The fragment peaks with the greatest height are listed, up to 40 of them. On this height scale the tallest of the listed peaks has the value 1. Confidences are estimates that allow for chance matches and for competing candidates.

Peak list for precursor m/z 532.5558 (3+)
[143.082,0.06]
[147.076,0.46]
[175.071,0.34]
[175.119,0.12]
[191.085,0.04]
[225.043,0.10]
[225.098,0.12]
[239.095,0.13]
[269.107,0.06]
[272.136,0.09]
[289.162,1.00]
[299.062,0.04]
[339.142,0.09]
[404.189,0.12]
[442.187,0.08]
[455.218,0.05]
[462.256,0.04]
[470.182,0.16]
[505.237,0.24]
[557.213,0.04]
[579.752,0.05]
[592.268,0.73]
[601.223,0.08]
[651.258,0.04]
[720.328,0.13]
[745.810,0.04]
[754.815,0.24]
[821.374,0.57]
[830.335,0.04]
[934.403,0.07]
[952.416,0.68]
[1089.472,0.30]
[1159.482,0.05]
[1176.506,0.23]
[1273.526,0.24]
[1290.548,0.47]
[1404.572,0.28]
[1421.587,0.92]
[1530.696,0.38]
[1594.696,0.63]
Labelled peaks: y1 +R 175.119 | y2 +N 289.162 | y3 +D 404.189 | y4 +T 505.237 | y5 +S 592.268 | y6 +Q 720.328 | y7 +T 821.374 | y8 +M 952.416 | y9 +H 1089.472 | y10 +S 1176.506 | y11 +N 1290.548 | y12 +M 1421.587 | y13++ +S 754.815 | b2 +SS 175.071 | y2-NH3 272.136 | y8-H2O 934.403 | y10-NH3 1159.482 | y10-H2O++ 579.752 | y11-NH3 1273.526 | y12-NH3 1404.572 | y13-H2O++ 745.810 | a2 147.076 | internal SH 225.098 | internal HM 269.107 | internal NSH 339.142 | internal MNSH 470.182
Plausible peptides:
#1 SSMNSHMTQSTDNR [firm]
PTMs: none
Explained intensity: 82%
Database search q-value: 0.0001
From protein: CDKN2A-interacting protein (Cdkn2aip, Q8BI72)
Observed mass: 1594.646 Da
Stretches of unproven order: none

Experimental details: Biological source: Mus musculus. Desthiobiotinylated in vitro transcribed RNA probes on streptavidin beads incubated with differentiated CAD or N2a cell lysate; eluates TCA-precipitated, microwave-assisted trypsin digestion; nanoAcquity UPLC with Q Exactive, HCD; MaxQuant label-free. Conditions of this sample: material: RNA pull-down eluate from differentiated neuronal cell lysate; extract: desthiobiotinylated RNA affinity purification. Enzymatic digestion was performed using trypsin. Instrument = Q Exactive HF. Charge deconvolution was applied to those fragments whose charge was readable.